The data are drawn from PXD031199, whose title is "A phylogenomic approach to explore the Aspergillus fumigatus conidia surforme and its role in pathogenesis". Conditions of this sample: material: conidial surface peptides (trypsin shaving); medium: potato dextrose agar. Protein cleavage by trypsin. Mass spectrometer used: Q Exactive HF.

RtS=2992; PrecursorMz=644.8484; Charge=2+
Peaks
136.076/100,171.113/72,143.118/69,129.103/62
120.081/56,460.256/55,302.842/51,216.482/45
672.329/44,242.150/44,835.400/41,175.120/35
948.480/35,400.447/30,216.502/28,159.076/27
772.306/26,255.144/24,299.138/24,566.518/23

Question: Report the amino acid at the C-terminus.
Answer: R (arginine).

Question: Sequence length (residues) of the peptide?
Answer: Length: 12 residues.

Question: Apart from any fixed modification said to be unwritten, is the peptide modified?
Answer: No, none to report.

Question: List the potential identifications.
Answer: GIAVLYPDTSPR, 99%

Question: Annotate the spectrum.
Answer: {"175.12": "y1", "460.26": "y4", "672.33": "y6", "835.40": "y7", "948.48": "y8", "171.11": "b2", "242.15": "b3", "255.14": "y2-NH3", "143.12": "a2", "136.08": "imm(Y)"}

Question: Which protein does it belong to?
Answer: S-formylglutathione hydrolase (AnigIFM63604_002796, A0A254UB25, Aspergillus niger), residues 78 to 89; number of other genes with the same peptide: 8.

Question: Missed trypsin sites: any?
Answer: Zero.

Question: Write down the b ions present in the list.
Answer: b2 and b3.